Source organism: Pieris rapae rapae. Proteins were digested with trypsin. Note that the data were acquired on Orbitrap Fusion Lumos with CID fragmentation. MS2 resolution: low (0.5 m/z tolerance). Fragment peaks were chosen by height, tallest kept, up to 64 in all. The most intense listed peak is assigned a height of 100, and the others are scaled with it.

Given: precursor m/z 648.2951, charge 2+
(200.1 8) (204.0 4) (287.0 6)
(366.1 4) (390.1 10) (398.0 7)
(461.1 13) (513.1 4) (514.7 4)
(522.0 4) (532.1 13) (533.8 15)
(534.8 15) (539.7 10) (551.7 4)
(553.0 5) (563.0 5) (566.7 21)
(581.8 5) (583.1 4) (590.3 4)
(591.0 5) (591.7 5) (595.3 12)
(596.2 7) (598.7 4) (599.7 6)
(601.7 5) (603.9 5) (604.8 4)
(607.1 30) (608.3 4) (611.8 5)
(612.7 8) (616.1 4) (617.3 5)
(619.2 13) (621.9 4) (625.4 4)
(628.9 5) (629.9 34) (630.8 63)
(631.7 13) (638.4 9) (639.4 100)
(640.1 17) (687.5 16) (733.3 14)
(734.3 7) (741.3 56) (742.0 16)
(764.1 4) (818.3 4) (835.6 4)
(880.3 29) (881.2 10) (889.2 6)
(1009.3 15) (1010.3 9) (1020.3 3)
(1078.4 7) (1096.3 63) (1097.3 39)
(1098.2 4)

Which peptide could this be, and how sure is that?
AQSEFNSAANEK
Match probability: 99%

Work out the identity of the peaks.
b(2)	200.1
b(3)	287.0
y(3)	390.1
b(4)-H2O	398.0
y(4)	461.1
y(5)	532.1
y(10)-H2O++	539.7
b(5)	563.0
y(11)++	612.7
y(6)	619.2
parent-H2O++	639.4
parent-NH3++	640.1
y(7)	733.3
y(7) M+1	734.3
b(7)	764.1
b(8)-NH3	818.3
y(8)	880.3
y(8) M+1	881.2
b(9)-NH3	889.2
y(9)	1009.3
y(9) M+1	1010.3
b(10)	1020.3
y(10)-H2O	1078.4
y(10)	1096.3
y(10) M+1	1097.3

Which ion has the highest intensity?
Ion parent-H2O++ is the peak at m/z 639.4: the whole peptide after loss of water.

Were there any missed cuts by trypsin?
Zero missed sites.

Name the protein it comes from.
F-ATPase delta subunit (PIBRA_LOCUS1569, A0A9P0T0P6, Pieris brassicae), residues 100 to 111.

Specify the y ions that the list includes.
y3, y4, y5, y6, y7, y8, y9, y10 and y11.